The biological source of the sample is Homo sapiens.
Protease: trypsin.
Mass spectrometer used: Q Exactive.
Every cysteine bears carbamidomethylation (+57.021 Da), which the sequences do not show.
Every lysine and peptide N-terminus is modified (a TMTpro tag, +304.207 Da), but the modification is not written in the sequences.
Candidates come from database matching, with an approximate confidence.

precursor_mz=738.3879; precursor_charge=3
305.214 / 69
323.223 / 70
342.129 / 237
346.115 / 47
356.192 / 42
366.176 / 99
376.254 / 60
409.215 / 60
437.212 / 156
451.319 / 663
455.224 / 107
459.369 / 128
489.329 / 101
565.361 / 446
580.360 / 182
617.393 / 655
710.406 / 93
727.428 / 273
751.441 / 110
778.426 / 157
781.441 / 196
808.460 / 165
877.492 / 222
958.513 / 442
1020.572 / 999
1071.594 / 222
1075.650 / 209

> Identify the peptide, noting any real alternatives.
AIQPDELSSCGWNK 99%

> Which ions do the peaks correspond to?
305.21 whole tag, 342.13 int PDE, 376.25 b1, 451.32 y1, 489.33 b2, 565.36 y2, 617.39 b3, 751.44 y3, 808.46 y4, 958.51 b6, 1071.59 b7

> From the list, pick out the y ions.
y1, y2, y3 and y4.

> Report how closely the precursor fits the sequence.
From the calculated m/z, 738.3887, an error of -1.1 ppm follows.

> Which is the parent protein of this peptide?
Ras-specific guanine nucleotide-releasing factor RalGPS2 (RALGPS2, Q86X27), residues 67 to 80.

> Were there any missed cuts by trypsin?
It has none.